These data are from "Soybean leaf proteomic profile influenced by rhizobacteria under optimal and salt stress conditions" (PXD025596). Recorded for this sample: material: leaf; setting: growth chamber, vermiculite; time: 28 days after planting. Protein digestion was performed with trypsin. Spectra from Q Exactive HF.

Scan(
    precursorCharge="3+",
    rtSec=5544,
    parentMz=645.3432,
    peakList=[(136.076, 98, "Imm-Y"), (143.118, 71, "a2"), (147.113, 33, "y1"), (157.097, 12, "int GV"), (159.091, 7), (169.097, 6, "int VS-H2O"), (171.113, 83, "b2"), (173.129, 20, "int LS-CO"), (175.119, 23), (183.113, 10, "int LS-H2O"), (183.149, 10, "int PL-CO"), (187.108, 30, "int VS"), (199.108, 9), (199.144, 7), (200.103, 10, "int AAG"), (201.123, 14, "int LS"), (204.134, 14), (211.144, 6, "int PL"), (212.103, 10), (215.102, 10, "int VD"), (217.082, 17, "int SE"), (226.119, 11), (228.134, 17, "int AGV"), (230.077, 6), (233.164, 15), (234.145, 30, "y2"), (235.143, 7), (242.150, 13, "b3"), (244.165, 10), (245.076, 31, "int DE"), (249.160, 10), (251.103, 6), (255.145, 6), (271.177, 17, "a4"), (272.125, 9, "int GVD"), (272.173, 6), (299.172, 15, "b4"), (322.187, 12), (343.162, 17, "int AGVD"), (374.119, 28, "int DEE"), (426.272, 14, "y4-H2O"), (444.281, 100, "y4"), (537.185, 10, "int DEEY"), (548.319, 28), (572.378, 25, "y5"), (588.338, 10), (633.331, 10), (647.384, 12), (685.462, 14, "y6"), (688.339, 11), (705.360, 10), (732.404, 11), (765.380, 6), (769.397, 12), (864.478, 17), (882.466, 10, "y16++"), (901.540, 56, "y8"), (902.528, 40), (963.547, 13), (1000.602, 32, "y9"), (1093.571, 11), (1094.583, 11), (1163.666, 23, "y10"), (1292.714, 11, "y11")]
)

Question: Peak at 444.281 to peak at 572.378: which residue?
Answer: The match is lysine (K): gap 128.097, residue mass 128.095.

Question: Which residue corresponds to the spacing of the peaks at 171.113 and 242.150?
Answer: The observed gap, 71.037, agrees with the residue mass of alanine (A), 71.037.

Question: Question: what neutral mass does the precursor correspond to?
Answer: 1933.008 Da; that is (m/z − 1.00728) times 3.

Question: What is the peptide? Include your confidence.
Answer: {"VAAGVDEEYVSELKPLSK": "99%"}

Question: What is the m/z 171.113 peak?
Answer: What appears at m/z 171.113 is b2, namely the first 2 residues (VA), charge 1+.